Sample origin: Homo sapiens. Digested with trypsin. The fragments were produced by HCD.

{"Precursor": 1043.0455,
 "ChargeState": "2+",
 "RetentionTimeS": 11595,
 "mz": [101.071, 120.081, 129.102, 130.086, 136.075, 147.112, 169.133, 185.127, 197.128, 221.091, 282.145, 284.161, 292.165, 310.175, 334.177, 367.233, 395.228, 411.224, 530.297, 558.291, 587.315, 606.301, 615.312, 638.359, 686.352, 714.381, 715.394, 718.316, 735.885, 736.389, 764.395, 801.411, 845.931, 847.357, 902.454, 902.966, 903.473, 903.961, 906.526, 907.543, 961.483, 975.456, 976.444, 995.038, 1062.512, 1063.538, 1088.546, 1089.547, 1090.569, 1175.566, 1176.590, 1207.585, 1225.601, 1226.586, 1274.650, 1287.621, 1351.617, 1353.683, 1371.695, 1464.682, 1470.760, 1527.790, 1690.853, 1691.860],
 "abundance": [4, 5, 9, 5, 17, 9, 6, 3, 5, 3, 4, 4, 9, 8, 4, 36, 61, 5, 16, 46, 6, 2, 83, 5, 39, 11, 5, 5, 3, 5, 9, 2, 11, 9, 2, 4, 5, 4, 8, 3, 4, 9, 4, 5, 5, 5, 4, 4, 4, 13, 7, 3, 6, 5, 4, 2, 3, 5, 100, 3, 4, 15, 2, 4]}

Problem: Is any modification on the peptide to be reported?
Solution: Yes, namely cyclisation to pyroglutamate on the N-terminus and carbamidomethylation on C14.

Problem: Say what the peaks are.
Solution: 101.07 [Q immonium]; 120.08 [F immonium]; 129.10 [y1-18]; 130.09 [y1-17]; 136.08 [Y immonium]; 147.11 [y1]; 169.13 [internal VP-28]; 197.13 [internal VP]; 221.09 [internal YG]; 282.15 [b3]; 284.16 [internal PVS]; 292.17 [y2-18]; 310.18 [y2]; 334.18 [internal LYG]; 367.23 [a4]; 395.23 [b4]; 411.22 [y3]; 530.30 [a5]; 558.29 [b5]; 587.32 [a6]; 615.31 [b6]; 686.35 [y11^2]; 714.38 [b7]; 718.32 [y5]; 735.89 [y12^2]; 736.39 [y12^2 iso1]; 764.40 [b14^2]; 845.93 [y14^2]; 847.36 [y6]; 902.45 [y15^2]; 961.48 [b17-17^2]; 975.46 [y7]; 1088.55 [y8]; 1089.55 [y8 iso1]; 1175.57 [y9]; 1274.65 [y10]; 1353.68 [y11-18]; 1371.70 [y11]; 1470.76 [y12]; 1527.79 [b14]; 1690.85 [y14]; 1691.86 [y14 iso1]

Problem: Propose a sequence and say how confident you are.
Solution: (pyro)-QGLLYGVPVSLKEC(cam)FTYK (0.99)

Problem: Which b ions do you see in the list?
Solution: b3, b4, b5, b6, b7 and b14.

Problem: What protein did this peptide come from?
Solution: Fatty-acid amide hydrolase 1 (FAAH, O00519), residues 131 to 148.

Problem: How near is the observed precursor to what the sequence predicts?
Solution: The deviation from the calculated m/z of 1043.0399 is +5.4 ppm.

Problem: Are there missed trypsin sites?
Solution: Yes, 1; the enzyme did not cut after K12.